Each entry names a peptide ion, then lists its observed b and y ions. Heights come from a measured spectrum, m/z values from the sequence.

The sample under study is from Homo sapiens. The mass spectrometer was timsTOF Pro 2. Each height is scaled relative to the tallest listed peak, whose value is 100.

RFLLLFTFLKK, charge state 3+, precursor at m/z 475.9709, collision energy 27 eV
304.177 29 b2
388.292 39 y3
417.261 30 b3
448.784 65 y7++
530.345 88 b4
535.360 46 y4
636.408 39 y5
643.429 100 b5
783.476 27 y6
790.497 27 b6
891.545 41 b7
896.560 48 y7
1009.644 39 y8

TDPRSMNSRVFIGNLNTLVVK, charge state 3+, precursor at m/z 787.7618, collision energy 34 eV
246.181 60 y2
470.236 71 b4
523.246 73 b9++
788.388 5 b14++
844.930 100 b15++
901.952 67 b16++
952.476 62 b17++
957.573 61 y9
1009.018 56 b18++
1058.552 75 b19++
1070.657 41 y10
1108.086 54 b20++

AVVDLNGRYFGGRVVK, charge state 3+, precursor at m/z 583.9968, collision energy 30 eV
385.208 9 b4
498.292 10 b5
558.372 6 y5
569.828 9 y10++
615.394 7 y6
625.320 15 b12++
626.849 10 y11++
683.391 32 y12++
740.905 32 y13++
762.462 5 y7
790.439 100 y14++
802.439 8 b15++
839.973 9 y15++
925.525 4 y8
988.521 4 b9
1081.626 5 y9

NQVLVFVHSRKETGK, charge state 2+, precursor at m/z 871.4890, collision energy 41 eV
243.109 100 b2
342.177 47 b3
554.330 61 b5
718.421 60 y6
942.512 50 y8
1188.648 60 y10
1308.754 60 b11
1499.869 8 y13

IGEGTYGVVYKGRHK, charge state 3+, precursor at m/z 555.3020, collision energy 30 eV
300.155 19 b3
394.730 24 y6++
444.264 17 y7++
497.294 10 y4
522.309 24 y9++
603.841 22 y10++
625.389 15 y5
654.365 17 y11++
682.875 96 y12++
747.397 15 y13++
759.397 26 b14++
775.907 100 y14++
788.453 40 y6
887.521 22 y7
986.589 2 y8
1043.611 19 y9
1206.674 9 y10

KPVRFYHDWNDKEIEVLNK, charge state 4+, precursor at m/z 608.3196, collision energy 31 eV
261.156 75 y2
358.221 69 y6++
464.761 88 b7++
473.308 33 y4
486.790 68 y8++
522.275 56 b8++
544.303 100 y9++
601.325 35 y10++
602.351 91 y5
615.314 67 b9++
672.336 14 b10++
694.364 75 y11++
715.435 32 y6
729.849 59 b11++
751.878 31 y12++
791.456 49 b6
793.897 75 b12++
844.477 37 y7
858.418 38 b13++
914.960 51 b14++
972.572 41 y8
979.481 34 b15++
1029.016 43 b16++
1043.542 56 b8

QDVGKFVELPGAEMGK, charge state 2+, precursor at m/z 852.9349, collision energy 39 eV
528.278 91 b5
592.276 88 y6
675.346 62 b6
689.329 75 y7
802.413 80 y8
931.455 58 y9
1016.541 54 b9
1030.524 7 y10
1170.615 16 b11
1177.592 100 y11
1305.687 64 y12
1370.695 52 b13
1558.757 75 b15

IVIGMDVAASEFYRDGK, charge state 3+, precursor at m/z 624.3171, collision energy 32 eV
213.160 29 b2
383.265 30 b4
457.722 21 y7++
475.262 12 y4
514.306 22 b5
536.757 30 y9++
572.275 24 y10++
621.809 42 y11++
629.333 25 b6
638.326 23 y5
679.323 14 y12++
728.401 22 b7
744.843 31 y13++
773.354 34 y14++
785.394 31 y6
829.896 100 y15++
834.409 18 b15++
879.430 31 y16++
914.437 15 y7
1001.469 19 y8
1072.506 21 y9
1143.543 29 y10
1242.611 13 y11

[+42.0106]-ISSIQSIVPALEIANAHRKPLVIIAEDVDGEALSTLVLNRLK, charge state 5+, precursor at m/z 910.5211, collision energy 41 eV
522.332 44 y9++
530.341 47 y4
643.425 67 y5
707.425 42 y13++
742.493 52 y6
814.473 52 y15++
871.986 78 y16++
936.507 48 y17++
956.625 25 y8
972.026 30 y18++
972.039 34 b18++
1028.568 51 y19++
1038.583 100 b10
1043.657 26 y9
1085.110 49 y20++
1134.644 42 y21++
1239.713 49 y23++

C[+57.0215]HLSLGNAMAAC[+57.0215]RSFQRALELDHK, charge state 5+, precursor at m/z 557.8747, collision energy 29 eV
284.172 31 y2
298.097 21 b2
391.684 73 b7++
399.199 34 y3
411.181 90 b3
427.203 39 b8++
498.213 52 b4
611.297 40 b5
668.318 46 b6
765.342 28 b14++
782.361 100 b7
825.446 22 y7
853.398 31 b8

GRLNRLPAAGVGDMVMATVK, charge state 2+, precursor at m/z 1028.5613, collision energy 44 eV
418.266 80 y4
549.307 100 y5
648.375 69 y6
779.415 55 y7
1277.707 34 b13

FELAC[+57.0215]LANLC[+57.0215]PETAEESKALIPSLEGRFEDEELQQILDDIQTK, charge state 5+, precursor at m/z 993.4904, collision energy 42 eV
390.202 55 b3
416.724 35 y7++
473.266 89 y8++
489.303 67 y4
537.295 56 y9++
601.325 67 y10++
604.330 52 y5
621.270 53 b5
719.357 36 y6
734.354 69 b6
805.391 28 b7
832.441 100 y7
919.434 58 b8
945.525 46 y8
1067.993 59 b19++
1073.584 56 y9
1181.077 99 b21++
1192.549 62 b10
1229.603 85 b22++

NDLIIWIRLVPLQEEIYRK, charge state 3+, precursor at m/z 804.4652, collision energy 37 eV
230.077 31 b2
303.214 6 y2
343.161 100 b3
456.245 19 b4
466.277 18 y3
512.801 26 b8++
569.329 10 b5
569.343 20 b9++
588.325 63 y9++
618.877 21 b10++
708.404 12 y5
772.451 13 y12++
828.993 21 y13++
837.446 6 y6
868.493 24 b7
922.033 2 y14++
965.505 21 y7
978.575 69 y15++
1035.117 23 y16++
1078.589 19 y8
1091.659 43 y17++
1137.678 11 b9
1149.173 17 y18++
1175.642 9 y9
1236.746 10 b10

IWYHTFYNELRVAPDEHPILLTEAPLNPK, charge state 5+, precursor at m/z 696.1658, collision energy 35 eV
244.166 36 y2
284.676 100 y5++
300.171 39 b2
320.195 55 y6++
358.208 50 y3
435.240 24 y8++
471.293 60 y4
548.324 25 y10++
568.345 100 y5
639.382 19 y6
768.425 19 y7
847.428 79 b13++
848.409 33 b6
869.473 4 y8
928.002 42 y17++
982.557 33 y9
1011.472 31 b7
1086.519 9 b17++
1095.641 28 y10
1135.045 29 b18++
1254.558 17 b9